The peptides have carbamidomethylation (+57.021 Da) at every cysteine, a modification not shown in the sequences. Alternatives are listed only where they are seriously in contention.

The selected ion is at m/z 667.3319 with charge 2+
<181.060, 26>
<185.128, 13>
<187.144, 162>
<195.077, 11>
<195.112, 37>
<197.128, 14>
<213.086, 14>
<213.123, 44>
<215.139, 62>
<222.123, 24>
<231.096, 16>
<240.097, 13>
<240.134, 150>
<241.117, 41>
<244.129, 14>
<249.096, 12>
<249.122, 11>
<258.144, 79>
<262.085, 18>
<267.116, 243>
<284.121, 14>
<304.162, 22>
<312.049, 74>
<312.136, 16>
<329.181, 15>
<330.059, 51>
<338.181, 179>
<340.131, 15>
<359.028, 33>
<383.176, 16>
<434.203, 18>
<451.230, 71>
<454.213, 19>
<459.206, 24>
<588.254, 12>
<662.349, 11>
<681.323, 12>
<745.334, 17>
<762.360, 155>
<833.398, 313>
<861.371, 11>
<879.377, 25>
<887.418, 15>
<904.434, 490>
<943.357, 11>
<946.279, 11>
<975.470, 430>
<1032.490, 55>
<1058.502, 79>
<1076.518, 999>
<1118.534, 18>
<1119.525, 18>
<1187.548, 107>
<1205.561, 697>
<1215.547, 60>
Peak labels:
904.43,y7
1076.52,y9 +AT
258.14,b2 +EK
329.18,b3 +A
244.13,b5++ +TG
1187.55,b10
1058.50,y9-H2O
240.13,b2-H2O
241.12,b2-NH3
Sequence: EKATGRYYAM[Oxidation]K (strong, 90%)
Modifications: oxidation on M10 | Molecular formula: C58H92N16O18S | Calculated mass: 1332.6496 Da | Intensity explained: 39% | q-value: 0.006 | Measured neutral mass: 1332.649 Da | Order not shown by the fragments: E1-K2, R6-M10

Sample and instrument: Organism(s): Homo sapiens. The sample: strain: SupT1; material: virion RNA interactome capture eluate (oligo(dT) capture of purified viral particles). Digestion protease: trypsin. What were the spectra measured on? Q Exactive. Peaks come from MaxQuant's processed lists, in which most multiply charged fragments are given as 1+.